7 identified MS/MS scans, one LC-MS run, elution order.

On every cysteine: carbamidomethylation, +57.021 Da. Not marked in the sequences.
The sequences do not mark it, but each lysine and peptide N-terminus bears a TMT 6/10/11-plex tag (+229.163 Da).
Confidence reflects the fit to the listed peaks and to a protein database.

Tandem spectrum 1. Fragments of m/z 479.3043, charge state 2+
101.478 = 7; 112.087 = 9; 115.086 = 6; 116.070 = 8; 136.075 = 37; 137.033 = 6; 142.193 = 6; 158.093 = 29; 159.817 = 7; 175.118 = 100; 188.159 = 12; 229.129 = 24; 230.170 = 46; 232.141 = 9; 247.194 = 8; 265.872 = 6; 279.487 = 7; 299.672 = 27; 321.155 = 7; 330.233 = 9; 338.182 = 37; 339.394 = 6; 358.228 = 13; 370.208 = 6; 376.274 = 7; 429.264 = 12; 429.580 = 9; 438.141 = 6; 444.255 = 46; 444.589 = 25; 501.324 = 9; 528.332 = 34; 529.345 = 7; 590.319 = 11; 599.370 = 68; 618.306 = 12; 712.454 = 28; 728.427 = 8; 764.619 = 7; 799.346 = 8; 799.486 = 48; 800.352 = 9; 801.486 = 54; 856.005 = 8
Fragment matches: 175.118 (y1 +R), 529.345 (y5), 358.228 (b1 +Q), 429.264 (b2 +A), 528.332 (b3 +V), 599.370 (b4 +A), 712.454 (b5 +I), 158.093 (y1-NH3), 229.129 (y2-NH3), 330.233 (a1), 112.087 (immonium R-NH3), 230.170 (tag ion)
Candidates:
1) QAVAIAR, 0.98
Formula: C39[13C]4H77N12[15N]O11 | Intensity explained: 45% | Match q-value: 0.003 | Organism: Qipengyuania flava

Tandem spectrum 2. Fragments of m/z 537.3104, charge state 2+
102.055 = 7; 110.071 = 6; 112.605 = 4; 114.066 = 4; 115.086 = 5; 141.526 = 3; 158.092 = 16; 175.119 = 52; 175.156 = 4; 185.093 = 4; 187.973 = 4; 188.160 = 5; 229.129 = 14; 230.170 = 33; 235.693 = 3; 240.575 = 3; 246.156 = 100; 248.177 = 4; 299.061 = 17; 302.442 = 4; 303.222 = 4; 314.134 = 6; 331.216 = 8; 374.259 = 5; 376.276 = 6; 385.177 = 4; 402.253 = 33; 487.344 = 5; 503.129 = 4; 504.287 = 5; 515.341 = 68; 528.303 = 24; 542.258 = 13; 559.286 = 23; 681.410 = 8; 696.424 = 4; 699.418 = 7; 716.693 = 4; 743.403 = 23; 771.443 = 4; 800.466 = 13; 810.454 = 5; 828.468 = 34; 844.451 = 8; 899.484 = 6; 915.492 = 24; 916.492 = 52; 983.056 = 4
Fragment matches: 175.119 (y1 +R), 246.156 (y2 +A), 559.286 (y5 +PSE), 743.403 (y7 +AL), 331.216 (b1 +T), 402.253 (b2 +A), 515.341 (b3 +L), 699.418 (b5 +PS), 828.468 (b6 +E), 158.092 (y1-NH3), 229.129 (y2-NH3), 542.258 (y5-NH3), 681.410 (b5-H2O), 810.454 (b6-H2O), 303.222 (a1), 374.259 (a2), 487.344 (a3), 800.466 (a6), 528.303 (precursor-H2O 2+), 185.093 (internal PS), 314.134 (internal PSE), 102.055 (immonium E), 230.170 (tag ion)
Candidates:
1) TALPSEAR, 0.99
Formula: C43[13C]4H81N12[15N]O15 | Intensity explained: 73% | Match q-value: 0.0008 | Organism: Qipengyuania flava

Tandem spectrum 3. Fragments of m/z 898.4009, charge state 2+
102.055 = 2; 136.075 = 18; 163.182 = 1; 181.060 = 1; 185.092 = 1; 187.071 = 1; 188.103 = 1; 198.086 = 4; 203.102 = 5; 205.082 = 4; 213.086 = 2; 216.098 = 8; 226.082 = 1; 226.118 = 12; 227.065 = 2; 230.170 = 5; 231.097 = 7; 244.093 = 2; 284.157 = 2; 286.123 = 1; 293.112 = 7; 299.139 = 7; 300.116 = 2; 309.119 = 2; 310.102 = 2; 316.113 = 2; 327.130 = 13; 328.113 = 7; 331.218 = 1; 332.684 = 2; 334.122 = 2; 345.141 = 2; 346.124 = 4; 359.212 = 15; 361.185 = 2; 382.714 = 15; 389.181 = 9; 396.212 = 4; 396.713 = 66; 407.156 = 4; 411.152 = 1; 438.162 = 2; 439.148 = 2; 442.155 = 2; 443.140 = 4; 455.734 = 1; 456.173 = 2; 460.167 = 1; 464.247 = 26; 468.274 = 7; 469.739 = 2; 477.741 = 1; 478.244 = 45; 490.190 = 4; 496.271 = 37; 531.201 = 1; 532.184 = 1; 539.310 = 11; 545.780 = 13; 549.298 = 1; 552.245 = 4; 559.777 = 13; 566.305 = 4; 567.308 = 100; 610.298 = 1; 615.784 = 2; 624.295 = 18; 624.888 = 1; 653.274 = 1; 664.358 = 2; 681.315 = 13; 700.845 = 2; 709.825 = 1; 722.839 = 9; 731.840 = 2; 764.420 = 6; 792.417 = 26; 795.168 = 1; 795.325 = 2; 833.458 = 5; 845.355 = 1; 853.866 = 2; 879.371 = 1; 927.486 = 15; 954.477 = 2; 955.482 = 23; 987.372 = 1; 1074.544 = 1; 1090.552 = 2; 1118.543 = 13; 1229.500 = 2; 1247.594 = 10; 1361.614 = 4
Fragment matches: 205.082 (y2 +DA), 334.122 (y3 +E), 1229.500 (y10), 359.212 (b1 +E), 496.271 (b2 +H), 567.308 (b3 +A), 664.358 (b4 +P), 792.417 (b5 +Q), 955.482 (b6 +Y), 478.244 (b6 2+), 1118.543 (b7 +Y), 559.777 (b7 2+), 1247.594 (b8 +E), 624.295 (b8 2+), 1361.614 (b9 +N), 681.315 (b9 2+), 731.840 (b10 2+ +T), 853.866 (b12 2+ +ED), 187.071 (y2-H2O), 316.113 (y3-H2O), 531.201 (y5-H2O), 532.184 (y5-NH3), 549.298 (b3-H2O), 615.784 (b8-NH3 2+), 722.839 (b10-H2O 2+), 845.355 (b12-NH3 2+), 331.218 (a1), 468.274 (a2), 539.310 (a3), 764.420 (a5), 927.486 (a6), 1090.552 (a7), 188.103 (internal NT-CO), 198.086 (internal NT-H2O), 203.102 (internal TE-CO), 213.086 (internal TE-H2O), 216.098 (internal NT), 226.082 (internal EN-H2O), 226.118 (internal PQ), 231.097 (internal TE), 244.093 (internal EN), 293.112 (internal YE), 299.139 (internal YY-CO), 327.130 (internal YY), 328.113 (internal TED-H2O), 345.141 (internal ENT), 346.124 (internal TED), 389.181 (internal PQY), 407.156 (internal YEN), 438.162 (internal YYE-H2O), 456.173 (internal YYE), 460.167 (internal NTED), 552.245 (internal PQYY), 795.325 (internal PQYYEN), 102.055 (immonium E), 136.075 (immonium Y), 230.170 (tag ion)
Candidates:
1) EHAPQYYENTEDA, 0.99
Formula: C75[13C]4H111N18[15N]O29 | Intensity explained: 74% | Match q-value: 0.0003 | Organism: Qipengyuania flava

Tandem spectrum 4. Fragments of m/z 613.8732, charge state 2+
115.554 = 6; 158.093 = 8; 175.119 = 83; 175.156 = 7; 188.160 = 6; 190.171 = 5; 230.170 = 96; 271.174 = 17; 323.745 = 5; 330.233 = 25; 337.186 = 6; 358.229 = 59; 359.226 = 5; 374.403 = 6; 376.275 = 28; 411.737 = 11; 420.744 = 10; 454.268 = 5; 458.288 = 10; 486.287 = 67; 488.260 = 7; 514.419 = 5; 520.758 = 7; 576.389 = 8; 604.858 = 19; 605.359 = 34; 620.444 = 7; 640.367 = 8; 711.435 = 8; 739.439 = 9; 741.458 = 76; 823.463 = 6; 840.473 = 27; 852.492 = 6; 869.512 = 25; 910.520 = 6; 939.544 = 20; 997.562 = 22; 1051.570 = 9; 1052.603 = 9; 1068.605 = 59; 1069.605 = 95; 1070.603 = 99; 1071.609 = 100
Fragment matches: 175.119 (y1 +R), 741.458 (y7), 869.512 (y8 +Q), 358.229 (b1 +Q), 486.287 (b2 +Q), 640.367 (b4 +PG), 739.439 (b5 +V), 840.473 (b6 +T), 939.544 (b7 +V), 158.093 (y1-NH3), 271.174 (y2-NH3), 852.492 (y8-NH3), 823.463 (b6-NH3), 330.233 (a1), 458.288 (a2), 711.435 (a5), 604.858 (precursor-H2O 2+), 605.359 (precursor-NH3 2+), 454.268 (internal PGVTV), 230.170 (tag ion)
Candidates:
1) QQPGVTVLR, 0.99
Formula: C51[13C]4H96N15[15N]O15 | Intensity explained: 53% | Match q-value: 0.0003

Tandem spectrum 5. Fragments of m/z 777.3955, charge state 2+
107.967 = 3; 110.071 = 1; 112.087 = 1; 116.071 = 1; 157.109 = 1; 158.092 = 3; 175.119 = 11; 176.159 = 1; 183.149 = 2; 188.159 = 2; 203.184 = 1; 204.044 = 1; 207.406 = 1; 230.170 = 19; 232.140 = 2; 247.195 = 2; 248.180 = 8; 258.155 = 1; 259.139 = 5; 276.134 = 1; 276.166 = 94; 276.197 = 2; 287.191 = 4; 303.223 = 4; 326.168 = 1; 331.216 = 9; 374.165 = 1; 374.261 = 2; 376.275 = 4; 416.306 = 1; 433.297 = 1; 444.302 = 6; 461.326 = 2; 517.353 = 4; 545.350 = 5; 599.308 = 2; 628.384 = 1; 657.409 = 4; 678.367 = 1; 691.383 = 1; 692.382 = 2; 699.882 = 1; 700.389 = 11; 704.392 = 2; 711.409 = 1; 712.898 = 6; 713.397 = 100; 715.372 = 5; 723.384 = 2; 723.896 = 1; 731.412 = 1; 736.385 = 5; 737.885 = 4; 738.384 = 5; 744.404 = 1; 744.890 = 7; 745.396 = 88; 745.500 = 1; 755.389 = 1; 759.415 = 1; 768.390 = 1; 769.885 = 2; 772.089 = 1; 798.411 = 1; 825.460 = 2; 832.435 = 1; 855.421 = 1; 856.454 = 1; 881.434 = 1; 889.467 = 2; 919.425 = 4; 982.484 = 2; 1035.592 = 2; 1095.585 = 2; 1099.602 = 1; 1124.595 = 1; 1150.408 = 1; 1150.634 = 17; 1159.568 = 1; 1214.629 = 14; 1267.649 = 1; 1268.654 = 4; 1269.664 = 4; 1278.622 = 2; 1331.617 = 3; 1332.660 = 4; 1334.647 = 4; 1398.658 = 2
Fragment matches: 175.119 (y1 +R), 276.166 (y2 +T), 715.372 (y7), 331.216 (b1 +T), 444.302 (b2 +L), 545.350 (b3 +T), 692.382 (b4 +M[+15.9949]), 1278.622 (b10), 157.109 (y1-H2O), 158.092 (y1-NH3), 258.155 (y2-H2O), 259.139 (y2-NH3), 374.165 (y3-NH3), 798.411 (y8-CH4SO), 1159.568 (y11-CH4SO), 628.384 (b4-CH4SO), 889.467 (b7-CH4SO), 1099.602 (b9-CH4SO), 1214.629 (b10-CH4SO), 303.223 (a1), 416.306 (a2), 517.353 (a3), 745.396 (precursor-CH4SO 2+), 768.390 (precursor-H2O 2+), 326.168 (internal PID), 112.087 (immonium R-NH3), 230.170 (tag ion)
Candidates:
1) TLTM[+15.9949]M[+15.9949]GGPIDTR, 0.99
Formula: C61[13C]4H113N16[15N]O22S2 | Intensity explained: 52% | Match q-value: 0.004

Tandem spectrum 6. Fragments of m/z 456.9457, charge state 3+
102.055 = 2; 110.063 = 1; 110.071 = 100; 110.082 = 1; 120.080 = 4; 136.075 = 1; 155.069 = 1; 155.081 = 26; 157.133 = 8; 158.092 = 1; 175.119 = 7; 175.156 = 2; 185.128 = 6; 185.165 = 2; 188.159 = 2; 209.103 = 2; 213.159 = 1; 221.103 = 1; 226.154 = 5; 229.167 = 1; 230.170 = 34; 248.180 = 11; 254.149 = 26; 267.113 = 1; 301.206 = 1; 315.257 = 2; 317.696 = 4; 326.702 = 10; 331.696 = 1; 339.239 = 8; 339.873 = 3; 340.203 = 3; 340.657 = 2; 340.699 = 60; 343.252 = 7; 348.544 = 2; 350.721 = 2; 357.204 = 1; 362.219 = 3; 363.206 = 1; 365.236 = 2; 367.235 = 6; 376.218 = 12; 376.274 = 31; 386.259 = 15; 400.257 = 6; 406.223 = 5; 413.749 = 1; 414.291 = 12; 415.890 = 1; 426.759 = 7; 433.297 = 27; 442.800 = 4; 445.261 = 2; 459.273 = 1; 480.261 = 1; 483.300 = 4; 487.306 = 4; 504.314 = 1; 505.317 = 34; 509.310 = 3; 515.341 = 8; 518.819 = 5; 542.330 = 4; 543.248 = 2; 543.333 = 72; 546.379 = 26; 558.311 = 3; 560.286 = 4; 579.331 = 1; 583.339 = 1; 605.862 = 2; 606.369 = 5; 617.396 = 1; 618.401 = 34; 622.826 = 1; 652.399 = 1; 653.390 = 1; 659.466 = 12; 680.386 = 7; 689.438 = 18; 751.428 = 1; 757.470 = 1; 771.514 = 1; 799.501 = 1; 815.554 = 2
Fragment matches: 376.274 (y1 +K), 505.317 (y2 +E), 618.401 (y3 +L), 689.438 (y4 +A), 413.749 (y5 2+ +H), 343.252 (b1 +L), 414.291 (b2 +A), 543.333 (b3 +E), 680.386 (b4 +H), 340.699 (b4 2+), 751.428 (b5 +A), 376.218 (b5 2+), 487.306 (y2-H2O), 331.696 (b4-H2O 2+), 315.257 (a1), 515.341 (a3), 652.399 (a4), 157.133 (internal AL-CO), 185.128 (internal AL), 209.103 (internal HA), 102.055 (immonium E), 110.071 (immonium H), 230.170 (tag ion)
Candidates:
1) LAEHALEK, 0.99
Formula: C56[13C]8H107N13[15N]2O17 | Intensity explained: 61% | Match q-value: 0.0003

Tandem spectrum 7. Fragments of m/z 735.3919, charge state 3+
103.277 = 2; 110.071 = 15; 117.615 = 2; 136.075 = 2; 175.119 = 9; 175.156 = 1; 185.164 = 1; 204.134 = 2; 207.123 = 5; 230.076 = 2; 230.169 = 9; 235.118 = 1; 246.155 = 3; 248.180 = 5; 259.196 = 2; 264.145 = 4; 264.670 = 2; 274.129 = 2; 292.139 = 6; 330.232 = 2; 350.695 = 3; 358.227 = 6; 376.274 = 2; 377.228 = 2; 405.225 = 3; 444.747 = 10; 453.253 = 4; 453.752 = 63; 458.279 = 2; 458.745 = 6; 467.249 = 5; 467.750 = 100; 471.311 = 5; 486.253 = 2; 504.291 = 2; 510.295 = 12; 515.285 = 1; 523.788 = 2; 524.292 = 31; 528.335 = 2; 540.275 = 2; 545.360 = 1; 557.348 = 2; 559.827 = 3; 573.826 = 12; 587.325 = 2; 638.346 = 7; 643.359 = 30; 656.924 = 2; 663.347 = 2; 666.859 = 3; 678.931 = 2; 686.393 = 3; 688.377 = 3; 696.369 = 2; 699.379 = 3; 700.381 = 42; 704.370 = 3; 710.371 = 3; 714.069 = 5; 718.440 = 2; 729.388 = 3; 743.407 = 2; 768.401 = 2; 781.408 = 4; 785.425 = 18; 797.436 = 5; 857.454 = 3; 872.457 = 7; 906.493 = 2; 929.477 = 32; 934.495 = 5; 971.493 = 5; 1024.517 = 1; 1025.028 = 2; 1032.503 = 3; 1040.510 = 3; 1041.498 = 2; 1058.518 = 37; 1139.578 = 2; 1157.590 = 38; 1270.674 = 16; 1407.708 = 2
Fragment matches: 175.119 (y1 +R), 246.155 (y2 +A), 587.325 (y5 +QNV), 688.377 (y6 +T), 785.425 (y7 +P), 872.457 (y8 +S), 929.477 (y9 +G), 1058.518 (y10 +E), 1157.590 (y11 +V), 1270.674 (y12 +L), 704.370 (y13 2+ +H), 781.408 (y15 2+ +GP), 358.227 (b1 +Q), 471.311 (b2 +L), 528.335 (b3 +G), 643.359 (b4 +D), 700.381 (b5 +G), 797.436 (b6 +P), 934.495 (b7 +H), 467.750 (b7 2+), 524.292 (b8 2+ +L), 573.826 (b9 2+ +V), 638.346 (b10 2+ +E), 666.859 (b11 2+ +G), 710.371 (b12 2+ +S), 768.401 (y7-NH3), 1040.510 (y10-H2O), 1041.498 (y10-NH3), 1139.578 (y11-H2O), 458.745 (b7-H2O 2+), 515.285 (b8-H2O 2+), 971.493 (b17-NH3 2+), 330.232 (a1), 906.493 (a7), 729.388 (precursor-H2O 3+), 207.123 (internal PH-CO), 230.076 (internal GDG), 235.118 (internal PH), 292.139 (internal GPH), 405.225 (internal GPHL), 540.275 (internal PTQNV), 110.071 (immonium H), 230.169 (tag ion)
Candidates:
1) QLGDGPHLVEGSPTQNVAR, 0.99
Formula: C91[13C]4H155N28[15N]O31 | Intensity explained: 74% | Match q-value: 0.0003 | Organism: Qipengyuania flava

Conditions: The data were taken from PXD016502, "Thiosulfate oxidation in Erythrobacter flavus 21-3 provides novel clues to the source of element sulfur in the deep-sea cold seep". Taxonomy: Qipengyuania flava. Conditions of this sample: strain: 21-3; genome: CP032228; material: cells; genotype: wild type; medium: 2216E marine broth in artificial seawater. Protease used: trypsin. Spectra were acquired by HCD fragmentation; the instrument was Q Exactive Plus.